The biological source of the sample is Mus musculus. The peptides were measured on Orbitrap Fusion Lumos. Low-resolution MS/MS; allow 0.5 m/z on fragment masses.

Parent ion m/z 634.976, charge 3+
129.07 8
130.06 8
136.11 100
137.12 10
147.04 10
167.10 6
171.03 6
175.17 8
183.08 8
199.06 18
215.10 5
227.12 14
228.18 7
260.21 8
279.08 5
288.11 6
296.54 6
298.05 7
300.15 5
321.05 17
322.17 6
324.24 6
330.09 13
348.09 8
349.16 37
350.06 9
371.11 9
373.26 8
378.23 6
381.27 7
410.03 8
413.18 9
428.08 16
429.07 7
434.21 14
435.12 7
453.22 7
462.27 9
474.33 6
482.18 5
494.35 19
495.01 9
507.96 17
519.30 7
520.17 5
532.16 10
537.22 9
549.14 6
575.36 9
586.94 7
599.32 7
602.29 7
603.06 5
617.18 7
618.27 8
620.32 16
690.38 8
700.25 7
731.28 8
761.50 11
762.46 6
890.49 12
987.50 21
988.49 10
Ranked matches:
* [Gln->pyro-Glu]-QAS[Phospho]PLGTPTPEADTTLLK: likely
* [Gln->pyro-Glu]-QASPLGT[Phospho]PTPEADTTLLK: unlikely
Same sequence; the site is what is uncertain.
From protein: GTP-binding protein REM 2 (Rem2, Q8VEL9)
Assigned peaks (first sequence):
* 349.16 = b4-H3PO4
* 987.50 = y9
* 494.35 = y9 2+
* 620.32 = b7-H3PO4
* 890.49 = y8
* 761.50 = y7
* 147.04 = y1
* 532.16 = a5
* 988.49 = y9 13C
* 462.27 = b5-H3PO4
* 575.36 = y5
* 130.06 = y1-NH3
* 410.03 = b9-H3PO4 2+
* 373.26 = y3
* 129.07 = y1-H2O
* 690.38 = y6
* 260.21 = y2
* 183.08 = b2
* 617.18 = b6
* 381.27 = y7 2+
* 700.25 = b7-H2O
* 519.30 = b6-H3PO4
* 762.46 = y7 13C
* 474.33 = y4